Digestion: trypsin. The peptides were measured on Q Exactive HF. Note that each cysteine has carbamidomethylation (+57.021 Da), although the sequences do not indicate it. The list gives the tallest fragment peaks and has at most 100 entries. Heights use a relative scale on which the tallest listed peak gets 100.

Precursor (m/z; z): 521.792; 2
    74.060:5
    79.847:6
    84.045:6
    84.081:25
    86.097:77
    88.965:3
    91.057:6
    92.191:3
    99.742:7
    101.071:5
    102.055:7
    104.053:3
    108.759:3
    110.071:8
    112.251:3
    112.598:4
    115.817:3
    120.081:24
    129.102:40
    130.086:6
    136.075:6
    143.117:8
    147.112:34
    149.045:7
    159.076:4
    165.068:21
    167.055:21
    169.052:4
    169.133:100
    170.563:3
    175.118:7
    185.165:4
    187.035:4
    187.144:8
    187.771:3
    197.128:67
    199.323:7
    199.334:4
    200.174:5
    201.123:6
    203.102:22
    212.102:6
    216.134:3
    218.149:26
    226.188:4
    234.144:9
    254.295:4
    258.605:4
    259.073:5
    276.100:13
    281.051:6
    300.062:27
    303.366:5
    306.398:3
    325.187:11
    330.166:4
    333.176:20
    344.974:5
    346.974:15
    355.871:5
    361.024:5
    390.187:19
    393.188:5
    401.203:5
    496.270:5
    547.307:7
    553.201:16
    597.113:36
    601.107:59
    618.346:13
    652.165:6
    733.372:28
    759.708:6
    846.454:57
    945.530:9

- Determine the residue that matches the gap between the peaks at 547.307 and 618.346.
  The spacing comes out at 71.039. That corresponds to alanine (A), residue mass 71.037.

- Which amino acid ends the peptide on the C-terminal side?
  Lysine, symbol K.

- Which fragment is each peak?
  y1 (147.112); y2 (218.149); y3 (333.176); y5 (547.307); y6 (618.346); y7 (733.372); y8 (846.454); y9 (945.530); b2 (197.128); b5 (496.270); y1-H2O (129.102); y1-NH3 (130.086); y2-NH3 (201.123); a2 (169.133); internal-TLD (330.166); internal-IDAT (401.203); immonium T (74.060); immonium K-NH3 (84.081); immonium L/I (86.097)

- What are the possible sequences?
  PVIDATLDAK [confident]

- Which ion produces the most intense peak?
  The peak at m/z 169.133 is the ion a2, which here means the first 2 residues (PV), charge 1+, minus CO.